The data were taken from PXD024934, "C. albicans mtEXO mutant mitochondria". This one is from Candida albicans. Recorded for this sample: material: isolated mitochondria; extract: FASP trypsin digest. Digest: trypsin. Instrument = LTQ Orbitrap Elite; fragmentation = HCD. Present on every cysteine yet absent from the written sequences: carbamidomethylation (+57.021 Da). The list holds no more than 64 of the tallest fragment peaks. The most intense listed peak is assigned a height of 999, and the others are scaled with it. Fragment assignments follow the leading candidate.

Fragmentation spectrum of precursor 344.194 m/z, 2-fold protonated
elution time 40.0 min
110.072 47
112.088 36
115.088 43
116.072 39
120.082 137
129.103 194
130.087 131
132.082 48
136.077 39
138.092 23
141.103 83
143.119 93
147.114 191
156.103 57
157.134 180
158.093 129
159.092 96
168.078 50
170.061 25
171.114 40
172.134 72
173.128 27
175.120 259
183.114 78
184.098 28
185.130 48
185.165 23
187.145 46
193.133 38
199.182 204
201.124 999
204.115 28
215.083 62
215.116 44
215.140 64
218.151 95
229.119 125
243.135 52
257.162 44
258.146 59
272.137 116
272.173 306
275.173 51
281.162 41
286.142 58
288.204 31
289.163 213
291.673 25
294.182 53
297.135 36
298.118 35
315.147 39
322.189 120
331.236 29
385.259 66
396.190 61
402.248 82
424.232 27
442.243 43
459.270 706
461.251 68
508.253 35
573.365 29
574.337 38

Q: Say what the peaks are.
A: 175.12 y(1), 289.16 y(3), 402.25 y(4), 459.27 y(5), 229.12 b(2), 286.14 b(3), 158.09 y(1)-NH3, 215.12 y(2)-NH3, 272.14 y(3)-NH3, 442.24 y(5)-NH3, 201.12 a(2), 258.15 a(3), 143.12 int LG-CO, 171.11 int LG, 112.09 imm(R-NH3)

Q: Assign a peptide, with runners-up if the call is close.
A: DLGIGGR - good, 95%

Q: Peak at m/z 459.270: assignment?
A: Identity of m/z 459.270: y(5) - the last 5 residues (GIGGR), charge 1+.

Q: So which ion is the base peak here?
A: m/z 201.124 is a(2): the first 2 residues (DL), charge 1+, minus CO.

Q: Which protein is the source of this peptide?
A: Metalloaminopeptidase (LAP41, A0A1D8PJE0), residues 171 to 177.